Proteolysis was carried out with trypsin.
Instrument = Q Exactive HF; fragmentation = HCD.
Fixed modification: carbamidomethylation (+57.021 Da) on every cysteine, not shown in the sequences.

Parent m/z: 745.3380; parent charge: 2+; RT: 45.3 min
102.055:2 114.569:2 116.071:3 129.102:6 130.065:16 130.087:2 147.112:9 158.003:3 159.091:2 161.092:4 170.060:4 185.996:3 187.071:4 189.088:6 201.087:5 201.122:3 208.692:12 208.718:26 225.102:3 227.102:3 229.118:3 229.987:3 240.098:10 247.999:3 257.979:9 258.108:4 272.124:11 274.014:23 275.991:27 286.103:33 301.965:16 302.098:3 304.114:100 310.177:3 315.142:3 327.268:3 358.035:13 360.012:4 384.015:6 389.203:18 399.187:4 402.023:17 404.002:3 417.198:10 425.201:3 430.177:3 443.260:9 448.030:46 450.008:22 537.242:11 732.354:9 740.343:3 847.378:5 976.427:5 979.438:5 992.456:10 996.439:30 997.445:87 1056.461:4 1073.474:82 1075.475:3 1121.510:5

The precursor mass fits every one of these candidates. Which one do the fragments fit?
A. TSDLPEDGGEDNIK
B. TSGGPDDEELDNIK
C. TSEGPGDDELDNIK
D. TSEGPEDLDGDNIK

(A)

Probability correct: 0.99
Fragment ions: 304.11 = b3, 1073.47 = y10, 286.10 = b3-H2O, 389.20 = a4, 537.24 = y10(2+), 417.20 = b4, 147.11 = y1, 732.35 = y7, 129.10 = y1-H2O, 189.09 = b2, 976.43 = y9, 847.38 = y8, 399.19 = b4-H2O, 161.09 = a2, 1056.46 = y10-NH3, 302.10 = int(EDG), 102.06 = imm(E), 130.09 = y1-NH3